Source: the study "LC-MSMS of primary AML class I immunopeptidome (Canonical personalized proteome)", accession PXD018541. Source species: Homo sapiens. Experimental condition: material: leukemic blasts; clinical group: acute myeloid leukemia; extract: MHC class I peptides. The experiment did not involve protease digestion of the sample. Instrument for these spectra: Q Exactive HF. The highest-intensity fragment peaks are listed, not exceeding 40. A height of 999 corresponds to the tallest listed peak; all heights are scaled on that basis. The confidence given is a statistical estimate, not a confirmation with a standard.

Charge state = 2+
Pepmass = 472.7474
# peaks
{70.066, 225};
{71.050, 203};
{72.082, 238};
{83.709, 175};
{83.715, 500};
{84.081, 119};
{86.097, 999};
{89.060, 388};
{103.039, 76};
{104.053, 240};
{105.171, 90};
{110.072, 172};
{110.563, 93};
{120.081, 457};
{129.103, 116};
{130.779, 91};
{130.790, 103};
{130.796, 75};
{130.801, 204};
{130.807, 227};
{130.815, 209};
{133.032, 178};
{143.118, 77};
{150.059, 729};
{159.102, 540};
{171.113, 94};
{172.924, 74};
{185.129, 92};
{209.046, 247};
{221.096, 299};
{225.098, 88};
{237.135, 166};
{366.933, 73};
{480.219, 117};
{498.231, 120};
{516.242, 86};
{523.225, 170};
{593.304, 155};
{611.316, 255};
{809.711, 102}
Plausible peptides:
  VHSSSILAM, 99%
Modified residues: none; Calculated monoisotopic mass: 943.4797 Da; Error: +0.6 ppm; Intensity explained: 42%; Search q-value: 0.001; Taxon: Homo sapiens; Neutral mass: 943.480 Da; Order not shown by the fragments: V1-H2
Annotated peaks:
| m/z | ion |
|---|---|
| 72.082 | immonium V |
| 86.097 | immonium L/I |
| 104.053 | immonium M |
| 110.072 | immonium H |
| 150.059 | y1+ |
| 185.129 | internal LA |
| 221.096 | y2+ |
| 225.098 | internal HS |
| 237.135 | b2+ |
| 480.219 | b5-H2O+ |
| 498.231 | b5+ |
| 593.304 | b6-H2O+ |
| 611.316 | b6+ |